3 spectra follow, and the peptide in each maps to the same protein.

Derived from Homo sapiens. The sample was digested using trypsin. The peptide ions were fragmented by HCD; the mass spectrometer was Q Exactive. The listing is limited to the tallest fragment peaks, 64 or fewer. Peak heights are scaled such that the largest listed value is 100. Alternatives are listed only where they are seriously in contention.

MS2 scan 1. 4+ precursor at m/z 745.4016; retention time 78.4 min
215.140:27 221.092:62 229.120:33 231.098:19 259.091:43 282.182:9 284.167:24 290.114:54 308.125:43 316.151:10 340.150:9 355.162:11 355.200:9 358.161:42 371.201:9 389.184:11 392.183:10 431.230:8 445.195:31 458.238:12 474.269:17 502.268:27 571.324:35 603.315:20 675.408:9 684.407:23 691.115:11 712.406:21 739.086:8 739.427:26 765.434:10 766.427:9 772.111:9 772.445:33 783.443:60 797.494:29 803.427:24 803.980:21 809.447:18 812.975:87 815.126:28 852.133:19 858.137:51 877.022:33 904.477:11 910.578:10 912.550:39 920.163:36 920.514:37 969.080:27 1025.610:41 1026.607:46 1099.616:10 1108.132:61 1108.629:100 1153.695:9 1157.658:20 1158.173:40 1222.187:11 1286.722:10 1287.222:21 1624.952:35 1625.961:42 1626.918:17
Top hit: GYSVEEVYDLAKPFGGLKDILILSSHK - 99%
Fragment assignments: b2 221.092; internal-VE 229.120; internal-EE-CO 231.098; internal-EE 259.091; y2 284.167; b3-H2O 290.114; b3 308.125; internal-SVE 316.151; internal-VEE-H2O 340.150; internal-VEE 358.161; y3 371.201; b4-H2O 389.184; internal-EVY 392.183; internal-SVEE 445.195; y4 458.238; y5 571.324; y6 684.407; y20^3+ 739.086; y21^3+ 772.111; y7 797.494; b22^3+ 803.427; y15-H2O^2+ 803.980; y15^2+ 812.975; y22^3+ 815.126; y23^3+ 858.137; y16^2+ 877.022; y8 910.578; y17^2+ 912.550; y25^3+ 920.163; y18^2+ 969.080; y9 1025.610; y19^2+ 1026.607; y20-NH3^2+ 1099.616; y20^2+ 1108.132; y20^2+ isotope 1108.629; y10 1153.695; y21^2+ 1157.658; y22^2+ 1222.187; y23^2+ 1286.722; y23^2+ isotope 1287.222; y15 1624.952; y15 isotope 1625.961

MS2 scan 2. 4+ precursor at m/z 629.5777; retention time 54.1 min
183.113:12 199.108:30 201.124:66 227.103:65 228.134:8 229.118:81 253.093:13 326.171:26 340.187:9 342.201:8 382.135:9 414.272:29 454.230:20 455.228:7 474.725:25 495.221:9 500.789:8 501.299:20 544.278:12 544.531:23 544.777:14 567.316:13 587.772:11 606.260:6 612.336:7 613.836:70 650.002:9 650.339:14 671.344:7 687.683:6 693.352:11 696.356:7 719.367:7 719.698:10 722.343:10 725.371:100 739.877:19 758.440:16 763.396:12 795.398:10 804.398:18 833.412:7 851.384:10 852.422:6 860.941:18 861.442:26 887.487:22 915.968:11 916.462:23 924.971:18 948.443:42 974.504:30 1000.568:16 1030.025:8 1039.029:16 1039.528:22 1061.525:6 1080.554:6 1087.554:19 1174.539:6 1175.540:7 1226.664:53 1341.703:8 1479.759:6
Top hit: IDLPEVQIEHDPELEKESPGLK - 99%
Fragment assignments: internal-PE-CO 199.108; a2 201.124; internal-PE 227.103; internal-VQ 228.134; b2 229.118; internal-HD 253.093; internal-DLP 326.171; internal-LPE 340.187; b3 342.201; internal-EHD 382.135; y4 414.272; internal-PEVQ 454.230; internal-IEHD 495.221; y9^2+ 500.789; y5 501.299; y19^4+ 544.278; y19^4+ isotope 544.531; y19^4+ 2nd isotope 544.777; internal-PEVQI 567.316; y6-H2O 612.336; y11^2+ 613.836; y17^3+ 650.002; y17^3+ isotope 650.339; y12^2+ 671.344; internal-PEVQIE 696.356; y19^3+ 725.371; y13^2+ 739.877; y7 758.440; y14-H2O^2+ 795.398; y14^2+ 804.398; y15-NH3^2+ 852.422; y15^2+ 860.941; y15^2+ isotope 861.442; y8 887.487; y16-H2O^2+ 915.968; y16-NH3^2+ 916.462; y16^2+ 924.971; y17^2+ 974.504; y9 1000.568; y18-H2O^2+ 1030.025; y18^2+ 1039.029; y18^2+ isotope 1039.528; y19^2+ 1087.554; y11 1226.664

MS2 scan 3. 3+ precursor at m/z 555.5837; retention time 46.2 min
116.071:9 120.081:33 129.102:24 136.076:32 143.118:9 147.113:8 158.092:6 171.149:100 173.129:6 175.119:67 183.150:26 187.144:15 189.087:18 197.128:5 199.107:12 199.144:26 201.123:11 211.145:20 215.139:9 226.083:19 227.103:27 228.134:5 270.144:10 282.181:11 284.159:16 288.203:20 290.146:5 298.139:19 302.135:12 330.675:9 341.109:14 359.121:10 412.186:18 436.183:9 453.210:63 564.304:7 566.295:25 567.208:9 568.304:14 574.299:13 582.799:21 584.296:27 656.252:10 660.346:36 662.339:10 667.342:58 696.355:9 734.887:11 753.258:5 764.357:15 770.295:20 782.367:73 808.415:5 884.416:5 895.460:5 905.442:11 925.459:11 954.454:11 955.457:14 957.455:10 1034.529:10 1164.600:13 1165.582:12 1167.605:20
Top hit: ENDPEANIDTIYDR - 99%
Fragment assignments: immonium Y 136.076; y1-NH3 158.092; y1 175.119; b2-H2O 226.083; y2 290.146; internal-PEA 298.139; b3-H2O 341.109; b3 359.121; internal-PEAN 412.186; y3-NH3 436.183; y3 453.210; y4 566.295; b5-H2O 567.208; b6 656.252; y5 667.342; y6-H2O 764.357; b7 770.295; y6 782.367; y7 895.460

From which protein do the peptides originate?
Zinc finger protein 638 (ZNF638, Q14966).